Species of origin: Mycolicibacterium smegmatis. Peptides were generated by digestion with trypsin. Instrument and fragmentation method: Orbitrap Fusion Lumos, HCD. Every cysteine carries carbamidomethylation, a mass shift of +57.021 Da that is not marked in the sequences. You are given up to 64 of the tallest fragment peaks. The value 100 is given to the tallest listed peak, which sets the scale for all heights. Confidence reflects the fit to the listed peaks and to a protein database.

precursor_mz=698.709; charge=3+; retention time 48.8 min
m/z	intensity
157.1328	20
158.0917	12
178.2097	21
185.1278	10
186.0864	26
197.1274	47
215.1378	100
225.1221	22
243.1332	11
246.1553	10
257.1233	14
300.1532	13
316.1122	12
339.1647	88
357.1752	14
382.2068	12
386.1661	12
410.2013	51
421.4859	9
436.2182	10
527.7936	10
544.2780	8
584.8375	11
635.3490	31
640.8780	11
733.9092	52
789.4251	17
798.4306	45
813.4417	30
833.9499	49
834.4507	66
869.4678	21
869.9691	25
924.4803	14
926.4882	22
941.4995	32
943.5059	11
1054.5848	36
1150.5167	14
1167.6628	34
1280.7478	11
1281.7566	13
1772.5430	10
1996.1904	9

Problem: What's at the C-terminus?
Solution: Residue: lysine (K).

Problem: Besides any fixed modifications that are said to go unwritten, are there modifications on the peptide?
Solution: No modifications to list.

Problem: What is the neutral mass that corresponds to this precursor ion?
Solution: 2093.105 Da, found by subtracting 1.00728 from the m/z and multiplying the difference by 3.

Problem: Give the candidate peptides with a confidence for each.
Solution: EINAAEGEILLQTHDLTVK (99%)

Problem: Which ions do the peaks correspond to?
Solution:
813.4417 y7
941.4995 y8
1054.5848 y9
527.7936 y9^2+
1167.6628 y10
1280.7478 y11
640.8780 y11^2+
733.9092 y13^2+
798.4306 y14^2+
833.9499 y15^2+
869.4678 y16^2+
926.4882 y17^2+
243.1332 b2
357.1752 b3
924.4803 y8-NH3
789.4251 y14-H2O^2+
225.1221 b2-H2O
339.1647 b3-H2O
410.2013 b4-H2O
215.1378 a2
158.0917 NA-CO internal
186.0864 NA internal
257.1233 NAA internal
300.1532 GEI internal
316.1122 EGE internal
386.1661 NAAE internal
834.4507 y15^2+ isotope
869.9691 y16^2+ isotope
1281.7566 y11 isotope